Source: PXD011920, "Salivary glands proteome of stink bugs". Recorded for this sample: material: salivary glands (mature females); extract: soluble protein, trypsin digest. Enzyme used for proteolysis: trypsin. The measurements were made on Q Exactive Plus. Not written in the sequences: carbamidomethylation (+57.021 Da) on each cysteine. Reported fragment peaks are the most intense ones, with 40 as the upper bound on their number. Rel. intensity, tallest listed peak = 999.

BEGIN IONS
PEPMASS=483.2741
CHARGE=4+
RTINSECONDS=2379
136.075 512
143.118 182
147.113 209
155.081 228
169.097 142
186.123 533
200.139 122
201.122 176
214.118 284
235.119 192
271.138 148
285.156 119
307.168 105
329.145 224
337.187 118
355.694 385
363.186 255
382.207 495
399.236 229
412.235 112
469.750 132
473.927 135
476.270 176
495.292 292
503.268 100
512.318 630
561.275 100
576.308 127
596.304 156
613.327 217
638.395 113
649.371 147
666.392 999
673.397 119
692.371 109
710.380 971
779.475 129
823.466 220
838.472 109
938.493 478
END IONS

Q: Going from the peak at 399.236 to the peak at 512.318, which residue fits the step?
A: A difference of 113.082 is observed; it matches leucine or isoleucine (L/I), residue mass 113.084.

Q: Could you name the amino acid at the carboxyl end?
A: Lysine, K.

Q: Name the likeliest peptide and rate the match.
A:
1. KGVNLPGINVDLPHISEK (0.99)

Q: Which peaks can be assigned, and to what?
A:
- b7+, 666.392
- y6+, 710.380
- b5+, 512.318
- b2+, 186.123
- b4-NH3+, 382.207
- y8+, 938.493
- y6++, 355.694
- b5-NH3+, 495.292
- internal-VN, 214.118
- y3+, 363.186
- b4+, 399.236
- internal-PG, 155.081
- internal-NVD, 329.145
- y7+, 823.466
- y5+, 613.327
- y1+, 147.113
- internal-PH, 235.119
- y4+, 476.270
- internal-IS, 201.122
- y5-NH3+, 596.304
- internal-GVN, 271.138
- b7-NH3+, 649.371
- b2-NH3+, 169.097
- y8++, 469.750
- b8+, 779.475
- y10++, 576.308
- internal-GIN, 285.156
- a7+, 638.395
- y7++, 412.235
- y6-H2O+, 692.371
- y5++, 307.168

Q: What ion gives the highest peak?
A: What appears at m/z 666.392 is b7+, namely the first 7 residues (KGVNLPG), charge 1+.

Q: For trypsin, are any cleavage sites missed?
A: After K1; 1 in total.

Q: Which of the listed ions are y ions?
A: y1, y3, y4, y5, y6, y7, y8 and y10.

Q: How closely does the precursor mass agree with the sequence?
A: That is an error of -0.6 ppm, since the calculated m/z is 483.2744.